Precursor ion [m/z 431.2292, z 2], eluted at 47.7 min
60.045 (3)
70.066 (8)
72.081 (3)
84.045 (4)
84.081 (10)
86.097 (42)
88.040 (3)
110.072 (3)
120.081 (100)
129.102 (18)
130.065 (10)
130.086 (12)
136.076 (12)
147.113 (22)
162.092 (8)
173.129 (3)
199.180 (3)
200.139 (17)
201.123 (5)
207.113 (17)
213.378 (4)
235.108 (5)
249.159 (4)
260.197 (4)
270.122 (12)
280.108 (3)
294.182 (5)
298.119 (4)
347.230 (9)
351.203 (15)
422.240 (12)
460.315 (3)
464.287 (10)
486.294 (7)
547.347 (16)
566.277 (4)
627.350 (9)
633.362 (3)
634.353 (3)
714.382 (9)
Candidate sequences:
#1 FSYIGFK	85%
#2 FSYLGFK	15%
Modified residues: none | Theoretical neutral mass: 860.4432 Da | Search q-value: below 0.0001 | Stretches of unproven order: none
Fragment assignments, assuming the first: Imm-F at 120.081 | Imm-L/I at 86.097 | y1 at 147.113 | y1-H2O at 129.102 | a2 at 207.113 | y3 at 351.203 | y1-NH3 at 130.086 | Imm-Y at 136.076 | y4 at 464.287 | Imm-K-NH3 at 84.081 | y5 at 627.350 | y6 at 714.382 | b2 at 235.108 | y2 at 294.182 | Imm-S at 60.045

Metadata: The sample material stems from Maribacter sp. MAR_2009_72. Sample conditions: strain: MAR_2009_72 (DSM 29384); material: cells; medium: HaHa_100V with 0.3 g/L casamino acids; treatment: galactose; dose: 2 g/L; time: harvest at OD600 0.25. Proteins were digested with trypsin. Instrument: Q Exactive HF, HCD.